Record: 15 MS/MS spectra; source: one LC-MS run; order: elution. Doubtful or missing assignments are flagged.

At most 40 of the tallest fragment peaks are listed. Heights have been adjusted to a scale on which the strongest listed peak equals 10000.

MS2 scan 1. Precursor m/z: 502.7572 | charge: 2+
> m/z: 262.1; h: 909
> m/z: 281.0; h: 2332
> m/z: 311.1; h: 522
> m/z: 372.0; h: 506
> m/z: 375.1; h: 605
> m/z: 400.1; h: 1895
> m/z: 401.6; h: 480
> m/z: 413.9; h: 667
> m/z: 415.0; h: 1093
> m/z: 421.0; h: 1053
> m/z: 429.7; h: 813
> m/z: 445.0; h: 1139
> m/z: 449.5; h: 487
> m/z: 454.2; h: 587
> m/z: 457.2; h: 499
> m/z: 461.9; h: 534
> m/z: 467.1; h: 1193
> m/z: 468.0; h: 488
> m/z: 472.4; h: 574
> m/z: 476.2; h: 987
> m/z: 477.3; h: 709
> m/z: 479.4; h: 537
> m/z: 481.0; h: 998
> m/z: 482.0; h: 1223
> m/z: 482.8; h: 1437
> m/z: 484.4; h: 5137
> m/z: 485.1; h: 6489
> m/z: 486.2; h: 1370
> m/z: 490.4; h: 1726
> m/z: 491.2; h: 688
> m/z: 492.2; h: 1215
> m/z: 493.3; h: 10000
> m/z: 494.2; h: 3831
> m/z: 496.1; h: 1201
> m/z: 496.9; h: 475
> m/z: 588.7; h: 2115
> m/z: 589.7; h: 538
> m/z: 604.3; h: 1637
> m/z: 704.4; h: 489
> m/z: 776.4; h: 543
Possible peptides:
1. GDNIQIDTK as its M+1 isotope (prob. 25%)
Fragment ions: y4+ (476.2), y5+ (604.3), b4+ (400.1), precursor-H2O++ (493.3)

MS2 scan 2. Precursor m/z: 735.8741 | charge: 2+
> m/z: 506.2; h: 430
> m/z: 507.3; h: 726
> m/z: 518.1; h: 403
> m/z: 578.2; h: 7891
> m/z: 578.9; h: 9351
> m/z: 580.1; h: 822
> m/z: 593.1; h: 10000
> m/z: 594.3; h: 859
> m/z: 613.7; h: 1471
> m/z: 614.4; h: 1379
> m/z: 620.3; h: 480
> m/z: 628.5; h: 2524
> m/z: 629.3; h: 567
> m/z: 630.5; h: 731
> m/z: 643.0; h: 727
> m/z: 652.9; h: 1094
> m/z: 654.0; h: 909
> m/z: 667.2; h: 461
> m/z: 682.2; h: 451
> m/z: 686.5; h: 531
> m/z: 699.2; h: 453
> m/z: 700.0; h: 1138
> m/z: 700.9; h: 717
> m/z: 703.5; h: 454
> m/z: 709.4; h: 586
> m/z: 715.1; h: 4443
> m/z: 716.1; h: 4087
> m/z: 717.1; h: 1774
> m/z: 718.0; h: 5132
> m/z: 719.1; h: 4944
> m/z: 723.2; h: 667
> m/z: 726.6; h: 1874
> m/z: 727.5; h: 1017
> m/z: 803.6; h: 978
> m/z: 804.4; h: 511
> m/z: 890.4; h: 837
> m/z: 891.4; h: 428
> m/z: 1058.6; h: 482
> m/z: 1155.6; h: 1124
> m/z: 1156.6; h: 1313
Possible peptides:
1. DQAPPASGPNQIFK as its M+1 isotope (prob. 60%)
Fragment ions: y7+ (803.6), y8+ (890.4), y10+ (1058.6), y11+ (1155.6), y11++ (578.2), y12++ (613.7), b7+ (667.2), y4-NH3+ (518.1), precursor-H2O++ (726.6), y8+ 13C (891.4)

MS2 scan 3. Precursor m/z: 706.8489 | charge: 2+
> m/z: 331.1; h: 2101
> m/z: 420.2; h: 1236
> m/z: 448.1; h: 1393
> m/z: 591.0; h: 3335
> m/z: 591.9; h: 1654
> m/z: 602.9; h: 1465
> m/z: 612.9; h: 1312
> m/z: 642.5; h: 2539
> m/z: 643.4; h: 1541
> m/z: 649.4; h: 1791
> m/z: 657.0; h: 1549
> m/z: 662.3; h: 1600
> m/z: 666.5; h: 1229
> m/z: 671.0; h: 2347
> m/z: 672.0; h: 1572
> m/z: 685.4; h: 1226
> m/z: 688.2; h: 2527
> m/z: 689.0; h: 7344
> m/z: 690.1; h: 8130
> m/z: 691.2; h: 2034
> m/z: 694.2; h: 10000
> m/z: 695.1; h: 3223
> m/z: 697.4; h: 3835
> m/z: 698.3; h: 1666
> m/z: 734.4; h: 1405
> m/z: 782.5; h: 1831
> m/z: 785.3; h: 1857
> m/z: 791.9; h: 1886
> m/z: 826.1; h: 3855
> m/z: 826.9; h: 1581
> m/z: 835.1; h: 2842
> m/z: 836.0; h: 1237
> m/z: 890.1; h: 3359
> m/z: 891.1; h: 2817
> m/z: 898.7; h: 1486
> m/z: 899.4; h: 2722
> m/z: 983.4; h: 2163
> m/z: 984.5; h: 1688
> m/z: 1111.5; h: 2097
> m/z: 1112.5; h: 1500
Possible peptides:
1. SGGVQSSFTMVSPK as its M+1 isotope (prob. 60%)
Fragment ions: y3+ (331.1), y6+ (662.3), y9+ (983.4), y10+ (1111.5), precursor-H2O++ (697.4), y9+ 13C (984.5), y10+ 13C (1112.5)

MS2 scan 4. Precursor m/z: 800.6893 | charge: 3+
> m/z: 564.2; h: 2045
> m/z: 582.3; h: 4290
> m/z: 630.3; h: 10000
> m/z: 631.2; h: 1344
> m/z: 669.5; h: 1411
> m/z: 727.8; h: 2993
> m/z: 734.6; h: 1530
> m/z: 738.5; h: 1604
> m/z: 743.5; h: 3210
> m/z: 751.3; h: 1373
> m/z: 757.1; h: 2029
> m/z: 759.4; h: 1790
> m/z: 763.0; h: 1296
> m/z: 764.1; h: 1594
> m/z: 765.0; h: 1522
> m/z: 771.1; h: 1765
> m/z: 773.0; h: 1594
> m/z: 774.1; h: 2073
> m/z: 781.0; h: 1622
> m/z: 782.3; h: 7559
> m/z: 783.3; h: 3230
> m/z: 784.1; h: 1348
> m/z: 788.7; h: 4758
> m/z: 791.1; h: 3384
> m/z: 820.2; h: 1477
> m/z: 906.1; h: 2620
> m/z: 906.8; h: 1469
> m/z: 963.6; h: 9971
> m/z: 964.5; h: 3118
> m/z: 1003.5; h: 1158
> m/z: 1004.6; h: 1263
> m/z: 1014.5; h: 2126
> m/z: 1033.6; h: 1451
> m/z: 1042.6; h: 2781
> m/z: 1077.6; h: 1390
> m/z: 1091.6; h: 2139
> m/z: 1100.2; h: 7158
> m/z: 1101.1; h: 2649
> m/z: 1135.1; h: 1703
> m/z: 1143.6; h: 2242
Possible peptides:
1. ISDGTN[Deamidated]GDVAADSYHLYEEDVK as its M+1 isotope (prob. 40%)
Fragment ions: y6+ (782.3), y14++ (820.2), y16++ (906.1), y17++ (963.6), y19++ (1042.6), y20++ (1100.2), y21++ (1143.6), b20++ (1077.6), y6+ 13C (783.3)

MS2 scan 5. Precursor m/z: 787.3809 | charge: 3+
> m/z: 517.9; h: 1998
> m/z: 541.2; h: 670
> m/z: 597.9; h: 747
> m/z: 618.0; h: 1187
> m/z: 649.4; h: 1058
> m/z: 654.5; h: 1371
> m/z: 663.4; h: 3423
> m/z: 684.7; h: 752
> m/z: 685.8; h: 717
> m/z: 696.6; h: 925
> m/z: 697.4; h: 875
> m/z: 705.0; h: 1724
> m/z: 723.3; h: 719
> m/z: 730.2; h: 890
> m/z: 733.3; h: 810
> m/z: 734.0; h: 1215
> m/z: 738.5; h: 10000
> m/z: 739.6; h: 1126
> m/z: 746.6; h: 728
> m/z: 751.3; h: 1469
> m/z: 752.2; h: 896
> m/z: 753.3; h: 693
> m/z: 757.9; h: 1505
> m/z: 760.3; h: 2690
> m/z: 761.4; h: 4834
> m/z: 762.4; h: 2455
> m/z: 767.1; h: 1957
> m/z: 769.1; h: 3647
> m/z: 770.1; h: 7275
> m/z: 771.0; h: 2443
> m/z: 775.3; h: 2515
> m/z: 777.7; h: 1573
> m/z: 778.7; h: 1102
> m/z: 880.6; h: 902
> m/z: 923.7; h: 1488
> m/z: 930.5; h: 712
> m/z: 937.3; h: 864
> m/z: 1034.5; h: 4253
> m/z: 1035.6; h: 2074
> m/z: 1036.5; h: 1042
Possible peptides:
1. AATQDILTTHC[Carbamidomethyl]IPSAMSDDLKA as its M+1 isotope (prob. 60%)
Fragment ions: y9+ (937.3), y10+ (1034.5), y13++ (723.3), y16++ (880.6), b12++ (663.4), y7-H2O+ (761.4), b11-H2O++ (597.9), b14-H2O++ (746.6), y10++ or b10-H2O++ (517.9), y12++ or b12-H2O++ (654.5), y7-H2O+ 13C (762.4), y10+ 13C (1035.6)

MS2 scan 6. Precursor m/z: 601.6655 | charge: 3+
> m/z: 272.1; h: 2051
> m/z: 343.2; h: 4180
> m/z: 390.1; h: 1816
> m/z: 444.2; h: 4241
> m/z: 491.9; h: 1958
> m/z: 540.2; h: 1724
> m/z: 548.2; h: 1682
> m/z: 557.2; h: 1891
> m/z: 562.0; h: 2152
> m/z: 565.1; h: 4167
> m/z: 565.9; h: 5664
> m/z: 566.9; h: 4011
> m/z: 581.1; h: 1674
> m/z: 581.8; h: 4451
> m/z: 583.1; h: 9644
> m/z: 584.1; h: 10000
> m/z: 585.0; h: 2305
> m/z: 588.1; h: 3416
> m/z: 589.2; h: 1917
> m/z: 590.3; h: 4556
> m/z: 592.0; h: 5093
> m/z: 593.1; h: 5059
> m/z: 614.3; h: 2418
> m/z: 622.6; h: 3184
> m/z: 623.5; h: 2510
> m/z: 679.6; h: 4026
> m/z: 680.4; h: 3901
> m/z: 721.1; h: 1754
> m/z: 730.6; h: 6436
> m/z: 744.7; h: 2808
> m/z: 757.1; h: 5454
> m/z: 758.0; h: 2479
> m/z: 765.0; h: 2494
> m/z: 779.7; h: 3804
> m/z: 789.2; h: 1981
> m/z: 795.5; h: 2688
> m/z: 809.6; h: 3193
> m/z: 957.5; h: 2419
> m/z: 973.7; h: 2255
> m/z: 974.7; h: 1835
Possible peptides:
1. LLAAQEYAISQGLTAPR as its M+1 isotope (prob. 99%)
Elemental formula: C80H132N22O25 | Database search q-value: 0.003
Fragment ions: y2+ (272.1), y3+ (343.2), y4+ (444.2), y5+ (557.2), y6+ (614.3), b7+ (789.2), b9+ (973.7), b13++ (679.6), b14++ (730.6), b15-H2O++ (757.1)

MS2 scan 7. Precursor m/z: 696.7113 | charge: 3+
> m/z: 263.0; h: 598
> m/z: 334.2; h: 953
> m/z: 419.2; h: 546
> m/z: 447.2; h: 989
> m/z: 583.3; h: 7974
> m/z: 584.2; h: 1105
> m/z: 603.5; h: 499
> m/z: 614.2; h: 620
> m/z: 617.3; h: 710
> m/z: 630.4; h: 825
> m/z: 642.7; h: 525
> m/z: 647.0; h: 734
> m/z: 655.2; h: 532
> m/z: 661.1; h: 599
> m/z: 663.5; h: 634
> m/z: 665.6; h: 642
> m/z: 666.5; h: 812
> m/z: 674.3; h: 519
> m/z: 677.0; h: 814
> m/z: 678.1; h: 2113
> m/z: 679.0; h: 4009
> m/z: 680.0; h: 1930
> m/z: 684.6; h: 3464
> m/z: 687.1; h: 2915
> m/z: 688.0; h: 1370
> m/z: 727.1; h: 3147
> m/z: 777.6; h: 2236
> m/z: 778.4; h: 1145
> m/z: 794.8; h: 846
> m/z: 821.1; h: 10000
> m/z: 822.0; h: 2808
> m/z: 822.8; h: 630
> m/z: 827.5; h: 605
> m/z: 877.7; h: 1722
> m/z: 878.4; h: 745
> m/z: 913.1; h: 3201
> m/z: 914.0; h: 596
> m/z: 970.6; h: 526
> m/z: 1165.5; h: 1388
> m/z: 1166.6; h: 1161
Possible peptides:
1. FDALSTPVNWGVSIVPEKK as its M+1 isotope (prob. 90%)
Elemental formula: C97H151N23O28 | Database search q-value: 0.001
Fragment ions: y12++ (678.1), y13++ (727.1), y14++ (777.6), y15++ (821.1), y16++ (877.7), y17++ (913.1), y18++ (970.6), b2+ (263.0), b3+ (334.2), b4+ (447.2), y5-NH3+ (583.3), b6-H2O+ (617.3), a4+ (419.2), y5-NH3+ 13C (584.2)

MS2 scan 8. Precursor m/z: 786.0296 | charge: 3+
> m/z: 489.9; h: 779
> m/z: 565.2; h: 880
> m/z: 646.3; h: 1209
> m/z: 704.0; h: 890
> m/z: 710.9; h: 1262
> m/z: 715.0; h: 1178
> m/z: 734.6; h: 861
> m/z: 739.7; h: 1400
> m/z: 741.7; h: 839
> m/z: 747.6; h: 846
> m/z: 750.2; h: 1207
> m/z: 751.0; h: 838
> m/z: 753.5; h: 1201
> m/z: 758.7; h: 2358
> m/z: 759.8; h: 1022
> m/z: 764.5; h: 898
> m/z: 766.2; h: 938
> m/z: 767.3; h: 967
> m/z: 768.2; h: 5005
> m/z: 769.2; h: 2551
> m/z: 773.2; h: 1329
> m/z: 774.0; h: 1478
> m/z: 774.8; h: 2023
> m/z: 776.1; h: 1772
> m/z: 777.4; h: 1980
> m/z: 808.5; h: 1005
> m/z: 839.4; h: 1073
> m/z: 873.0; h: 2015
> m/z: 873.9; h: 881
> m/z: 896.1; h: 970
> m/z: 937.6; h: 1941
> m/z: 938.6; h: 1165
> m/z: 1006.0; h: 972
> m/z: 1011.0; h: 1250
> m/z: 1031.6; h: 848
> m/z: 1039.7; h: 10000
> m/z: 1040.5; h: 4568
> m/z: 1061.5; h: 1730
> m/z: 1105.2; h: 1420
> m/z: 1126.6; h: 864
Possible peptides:
1. NYGFEEVNHQMAEQLAM[Oxidation]ISK as its M+1 isotope (prob. 90%)
2. NYGFEEVNHQM[Oxidation]AEQLAMISK as its M+1 isotope (prob. 10%)
Same sequence; the site is what is uncertain.
Elemental formula: C101H155N27O34S2 | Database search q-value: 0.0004
Fragment ions under the best match: y5+ (565.2), y14++ (808.5), y15++ (873.0), y16++ (937.6), y17++ (1011.0), y18++ (1039.7), b12++ (710.9), b15++ (896.1), b18++ (1061.5), b19++ (1105.2), b7+ or b14++ (839.4)

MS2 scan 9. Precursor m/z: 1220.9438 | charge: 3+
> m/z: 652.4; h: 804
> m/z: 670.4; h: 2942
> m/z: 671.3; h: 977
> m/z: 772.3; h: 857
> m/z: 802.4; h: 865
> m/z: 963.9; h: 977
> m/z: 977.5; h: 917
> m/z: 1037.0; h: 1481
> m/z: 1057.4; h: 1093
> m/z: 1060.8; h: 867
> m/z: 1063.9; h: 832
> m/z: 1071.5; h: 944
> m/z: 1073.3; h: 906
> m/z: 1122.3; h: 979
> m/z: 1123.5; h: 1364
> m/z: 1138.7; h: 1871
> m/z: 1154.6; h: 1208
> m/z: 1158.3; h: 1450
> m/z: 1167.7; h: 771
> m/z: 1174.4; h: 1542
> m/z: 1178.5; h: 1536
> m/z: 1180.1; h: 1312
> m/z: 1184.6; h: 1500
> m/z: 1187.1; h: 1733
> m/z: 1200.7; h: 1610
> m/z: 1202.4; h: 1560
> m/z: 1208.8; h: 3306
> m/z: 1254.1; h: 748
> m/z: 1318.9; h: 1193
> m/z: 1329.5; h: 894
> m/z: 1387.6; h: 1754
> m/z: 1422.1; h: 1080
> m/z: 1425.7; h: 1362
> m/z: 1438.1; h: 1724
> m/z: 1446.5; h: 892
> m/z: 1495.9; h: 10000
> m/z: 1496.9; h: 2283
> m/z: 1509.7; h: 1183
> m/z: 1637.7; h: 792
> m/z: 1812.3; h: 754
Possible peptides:
1. SGTAVGAELTHSFSSNENSLTFGTQHTLDPLTLVK as its M+1 isotope (prob. 50%)
2. SGTAVGAELTHSFSSN[Deamidated]ENSLTFGTQHTLDPLTLVK (prob. 5%)
Deamidation and a 13C precursor both add about 1 Da.
Fragment ions under the best match: y6+ (670.4), y21++ (1158.3), y24++ (1318.9), y25++ (1387.6), b29++ (1495.9), y6-H2O+ (652.4), b21-H2O++ (1037.0), y19++ or y29-H2O+++ (1057.4), b28++ or y26++ (1438.1), y6+ 13C (671.3)

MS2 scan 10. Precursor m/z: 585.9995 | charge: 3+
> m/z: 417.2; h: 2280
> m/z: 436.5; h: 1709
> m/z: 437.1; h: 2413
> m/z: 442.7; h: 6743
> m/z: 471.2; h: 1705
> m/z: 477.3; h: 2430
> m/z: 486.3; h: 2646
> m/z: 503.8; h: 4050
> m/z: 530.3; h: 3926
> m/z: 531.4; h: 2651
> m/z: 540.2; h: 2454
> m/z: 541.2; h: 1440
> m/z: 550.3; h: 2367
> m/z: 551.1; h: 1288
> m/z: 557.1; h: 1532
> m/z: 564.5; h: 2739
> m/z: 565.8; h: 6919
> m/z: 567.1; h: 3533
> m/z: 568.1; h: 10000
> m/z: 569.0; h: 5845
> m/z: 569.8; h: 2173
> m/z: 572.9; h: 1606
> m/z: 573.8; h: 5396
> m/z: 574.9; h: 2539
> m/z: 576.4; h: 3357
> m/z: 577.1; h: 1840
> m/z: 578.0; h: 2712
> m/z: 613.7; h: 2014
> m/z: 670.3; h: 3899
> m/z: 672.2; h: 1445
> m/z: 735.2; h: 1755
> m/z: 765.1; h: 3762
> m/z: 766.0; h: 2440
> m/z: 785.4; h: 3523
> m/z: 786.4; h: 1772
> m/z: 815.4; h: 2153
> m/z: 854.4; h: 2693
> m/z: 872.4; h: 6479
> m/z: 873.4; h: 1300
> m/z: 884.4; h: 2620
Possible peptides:
1. LISDATALVGN[Deamidated]GLIELR (prob. 95%)
Elemental formula: C77H134N20O26 | Error: -0.7 ppm | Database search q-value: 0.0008
Fragment ions: y3+ (417.2), y4+ (530.3), y7+ (815.4), y8+ (872.4), y8++ (437.1), y9++ (486.3), b7+ (672.2), b8+ (785.4), b9+ (884.4), b9++ (442.7), b10++ (471.2), b13++ (613.7), b14++ (670.3), b15++ (735.2), b8+ 13C (786.4), y8+ 13C (873.4)

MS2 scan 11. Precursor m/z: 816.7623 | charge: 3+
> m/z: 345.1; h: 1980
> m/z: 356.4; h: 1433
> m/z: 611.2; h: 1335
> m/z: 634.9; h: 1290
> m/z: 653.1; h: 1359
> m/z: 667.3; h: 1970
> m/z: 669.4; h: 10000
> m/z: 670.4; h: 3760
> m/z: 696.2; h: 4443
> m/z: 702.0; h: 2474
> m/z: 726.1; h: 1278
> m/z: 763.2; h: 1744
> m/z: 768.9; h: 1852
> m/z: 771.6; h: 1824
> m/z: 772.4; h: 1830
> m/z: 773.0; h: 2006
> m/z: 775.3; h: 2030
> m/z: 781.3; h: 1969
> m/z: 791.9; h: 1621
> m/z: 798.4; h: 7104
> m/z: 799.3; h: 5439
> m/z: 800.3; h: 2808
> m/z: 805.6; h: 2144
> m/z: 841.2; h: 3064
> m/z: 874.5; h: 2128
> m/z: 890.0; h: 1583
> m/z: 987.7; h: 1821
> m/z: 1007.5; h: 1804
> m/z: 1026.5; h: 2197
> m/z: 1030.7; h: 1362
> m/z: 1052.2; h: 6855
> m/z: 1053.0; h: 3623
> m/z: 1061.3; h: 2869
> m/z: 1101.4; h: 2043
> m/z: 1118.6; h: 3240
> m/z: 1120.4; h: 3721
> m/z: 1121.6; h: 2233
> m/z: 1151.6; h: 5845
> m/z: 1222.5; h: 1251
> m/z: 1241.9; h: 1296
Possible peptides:
1. QALYGYDPVLTEADLEPNIVVK as its M+1 isotope (prob. 90%)
Elemental formula: C112H175N25O36 | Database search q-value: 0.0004
Fragment ions: y3+ (345.1), y6+ (669.4), y7+ (798.4), y9+ (1026.5), b6+ (696.2), b9+ (1007.5), b10+ (1120.4), b11++ (611.2), b14++ (768.9), b16++ (890.0), b19++ (1052.2), b20++ (1101.4), y7-NH3+ (781.3), y6+ 13C (670.4), b10+ 13C (1121.6)

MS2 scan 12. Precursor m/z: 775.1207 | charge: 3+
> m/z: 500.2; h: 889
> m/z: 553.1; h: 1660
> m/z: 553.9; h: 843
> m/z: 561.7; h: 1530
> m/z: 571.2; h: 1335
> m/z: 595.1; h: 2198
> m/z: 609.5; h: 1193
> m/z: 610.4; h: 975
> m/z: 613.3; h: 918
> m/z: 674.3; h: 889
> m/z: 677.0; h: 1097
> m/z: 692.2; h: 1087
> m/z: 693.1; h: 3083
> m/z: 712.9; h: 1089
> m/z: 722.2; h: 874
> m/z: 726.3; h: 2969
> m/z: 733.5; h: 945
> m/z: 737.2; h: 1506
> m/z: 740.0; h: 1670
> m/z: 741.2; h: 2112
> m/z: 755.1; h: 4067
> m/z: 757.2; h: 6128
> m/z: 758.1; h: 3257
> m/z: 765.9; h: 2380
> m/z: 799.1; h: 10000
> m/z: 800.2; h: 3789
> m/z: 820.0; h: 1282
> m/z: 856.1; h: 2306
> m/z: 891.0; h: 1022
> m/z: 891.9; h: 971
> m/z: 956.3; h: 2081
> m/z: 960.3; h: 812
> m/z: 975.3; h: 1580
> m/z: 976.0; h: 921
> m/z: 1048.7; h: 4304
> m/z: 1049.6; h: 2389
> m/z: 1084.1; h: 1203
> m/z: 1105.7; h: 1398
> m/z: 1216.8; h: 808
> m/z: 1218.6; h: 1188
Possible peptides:
1. LIGEEAIPAVLPQVVDLLAHPK as its M+1 isotope (prob. 60%)
Fragment ions: y11+ (1216.8), y15++ (799.1), y17++ (891.0), y20++ (1048.7), y21+++ (737.2), b6+ (613.3), b7+ (726.3), b15++ (765.9)

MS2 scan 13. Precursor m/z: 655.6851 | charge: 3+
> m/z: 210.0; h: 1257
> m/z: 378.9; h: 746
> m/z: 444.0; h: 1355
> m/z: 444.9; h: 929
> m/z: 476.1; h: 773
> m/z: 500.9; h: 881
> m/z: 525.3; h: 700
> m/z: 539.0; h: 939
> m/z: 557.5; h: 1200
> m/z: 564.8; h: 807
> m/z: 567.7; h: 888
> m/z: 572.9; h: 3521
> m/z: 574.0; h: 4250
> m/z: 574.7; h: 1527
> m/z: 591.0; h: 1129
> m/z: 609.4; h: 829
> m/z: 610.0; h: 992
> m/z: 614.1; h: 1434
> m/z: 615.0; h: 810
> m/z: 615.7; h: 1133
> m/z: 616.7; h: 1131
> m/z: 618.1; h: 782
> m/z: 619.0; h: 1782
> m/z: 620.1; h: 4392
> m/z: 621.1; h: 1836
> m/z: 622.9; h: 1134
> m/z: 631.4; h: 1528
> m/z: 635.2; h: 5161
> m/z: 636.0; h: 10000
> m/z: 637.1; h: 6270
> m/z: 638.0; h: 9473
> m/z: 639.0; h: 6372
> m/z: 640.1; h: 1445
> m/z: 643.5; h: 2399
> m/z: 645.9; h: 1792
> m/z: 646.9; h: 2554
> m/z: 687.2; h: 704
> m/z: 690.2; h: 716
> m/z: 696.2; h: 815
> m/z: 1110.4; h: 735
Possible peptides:
1. VDNM[Oxidation]VIQAIFLLDTLDK as its M+1 isotope (prob. 40%)
Fragment ions: b9++ (500.9), b10++ (574.0)

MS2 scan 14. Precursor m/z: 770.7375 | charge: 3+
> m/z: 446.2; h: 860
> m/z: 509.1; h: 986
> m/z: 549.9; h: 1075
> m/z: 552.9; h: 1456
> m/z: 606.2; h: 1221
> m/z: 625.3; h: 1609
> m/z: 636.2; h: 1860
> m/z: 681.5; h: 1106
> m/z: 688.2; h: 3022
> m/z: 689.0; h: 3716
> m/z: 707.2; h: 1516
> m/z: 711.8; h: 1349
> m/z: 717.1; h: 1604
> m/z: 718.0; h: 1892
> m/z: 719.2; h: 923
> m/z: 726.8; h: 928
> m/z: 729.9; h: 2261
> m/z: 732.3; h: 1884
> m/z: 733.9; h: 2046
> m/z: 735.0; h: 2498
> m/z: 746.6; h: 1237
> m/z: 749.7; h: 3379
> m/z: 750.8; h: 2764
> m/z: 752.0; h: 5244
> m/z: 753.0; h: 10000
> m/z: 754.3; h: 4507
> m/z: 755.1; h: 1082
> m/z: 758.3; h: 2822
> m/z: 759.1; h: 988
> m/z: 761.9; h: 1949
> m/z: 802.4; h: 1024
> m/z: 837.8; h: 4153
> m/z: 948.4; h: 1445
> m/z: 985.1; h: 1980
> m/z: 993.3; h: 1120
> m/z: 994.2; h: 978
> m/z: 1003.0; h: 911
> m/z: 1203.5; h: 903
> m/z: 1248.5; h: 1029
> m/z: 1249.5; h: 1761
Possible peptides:
1. ASYGVENPIFAVIQLAQTTMR as its M+1 isotope (prob. 70%)
Fragment ions: y5+ (636.2), y6+ (707.2), y8+ (948.4), y13++ (746.6), b12+ (1248.5), b16++ (837.8), b19++ (1003.0), y7-H2O+ or b15++ (802.4)

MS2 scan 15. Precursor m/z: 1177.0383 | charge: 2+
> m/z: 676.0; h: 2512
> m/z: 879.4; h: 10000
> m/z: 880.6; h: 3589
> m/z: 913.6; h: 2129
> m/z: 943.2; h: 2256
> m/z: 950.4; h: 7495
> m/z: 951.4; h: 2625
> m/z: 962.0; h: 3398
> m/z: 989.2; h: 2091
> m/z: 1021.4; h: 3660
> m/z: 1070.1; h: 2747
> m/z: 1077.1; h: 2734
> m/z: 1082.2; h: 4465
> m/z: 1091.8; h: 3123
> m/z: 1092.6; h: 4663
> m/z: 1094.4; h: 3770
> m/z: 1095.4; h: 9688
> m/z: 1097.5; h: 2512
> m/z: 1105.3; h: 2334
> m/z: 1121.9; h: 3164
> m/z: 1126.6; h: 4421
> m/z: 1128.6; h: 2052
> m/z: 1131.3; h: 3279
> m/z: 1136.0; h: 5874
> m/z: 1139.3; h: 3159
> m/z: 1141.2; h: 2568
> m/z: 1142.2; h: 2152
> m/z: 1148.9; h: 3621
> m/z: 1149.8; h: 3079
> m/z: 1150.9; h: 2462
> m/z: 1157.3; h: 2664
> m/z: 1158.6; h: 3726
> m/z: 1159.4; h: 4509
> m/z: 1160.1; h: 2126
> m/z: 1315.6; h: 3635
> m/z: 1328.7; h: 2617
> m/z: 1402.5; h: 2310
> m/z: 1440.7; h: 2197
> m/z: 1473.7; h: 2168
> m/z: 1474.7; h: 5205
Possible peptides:
1. DYADLTAYFAEAAAGFLNDADK as its M+1 isotope (prob. 90%)
Elemental formula: C106H150N24O37 | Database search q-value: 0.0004
Fragment ions: y8+ (879.4), y9+ (950.4), y10+ (1021.4), y11+ (1092.6), b8+ (913.6), b10+ (1131.3), b13+ (1402.5), b14+ (1473.7), y8+ 13C (880.6), y9+ 13C (951.4)

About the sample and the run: Only two runs are present: one labelled as a control and one labelled 'PDSSalt', probably a salt treatment or a different sample type. Proteins were proteolysed with trypsin. Fragmentation type: CID. Expect fragment mass errors of up to 0.5 m/z.